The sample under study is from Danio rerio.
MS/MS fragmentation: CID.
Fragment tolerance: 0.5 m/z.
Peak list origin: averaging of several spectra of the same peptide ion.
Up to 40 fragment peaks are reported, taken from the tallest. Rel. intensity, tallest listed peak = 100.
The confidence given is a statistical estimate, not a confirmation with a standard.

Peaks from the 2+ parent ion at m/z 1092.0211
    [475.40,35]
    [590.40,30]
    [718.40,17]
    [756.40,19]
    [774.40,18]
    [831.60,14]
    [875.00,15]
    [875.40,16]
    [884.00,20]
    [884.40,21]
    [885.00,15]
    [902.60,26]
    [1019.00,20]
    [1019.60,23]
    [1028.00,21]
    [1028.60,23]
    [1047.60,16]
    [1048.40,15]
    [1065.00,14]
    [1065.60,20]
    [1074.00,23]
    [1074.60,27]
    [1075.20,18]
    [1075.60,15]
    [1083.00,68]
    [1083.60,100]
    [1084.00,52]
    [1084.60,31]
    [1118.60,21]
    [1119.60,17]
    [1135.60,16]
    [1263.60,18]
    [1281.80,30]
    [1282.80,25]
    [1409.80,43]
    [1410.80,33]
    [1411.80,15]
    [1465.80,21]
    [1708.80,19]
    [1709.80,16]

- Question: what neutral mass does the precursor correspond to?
  In daltons, 2182.028, from (m/z − 1.00728) × 2.

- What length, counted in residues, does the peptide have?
  19 residues long.

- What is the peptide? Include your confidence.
  #1 ATEDELDKYSEALKDAQEK - almost certain, 99%

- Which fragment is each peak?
  475.40 is y4, 590.40 is y5, 718.40 is y6, 756.40 is b7-H2O, 774.40 is b7, 831.60 is y7, 884.00 is y15++, 902.60 is y8 or b8, 1047.60 is b9-H2O, 1065.60 is b9, 1083.00 is parent-H2O++, 1118.60 is y10, 1119.60 is y10 isotope, 1135.60 is b10-NH3, 1263.60 is b11-H2O, 1281.80 is y11, 1282.80 is y11 isotope, 1409.80 is y12, 1410.80 is y12 isotope, 1465.80 is b13, 1708.80 is b15, 1709.80 is b15 isotope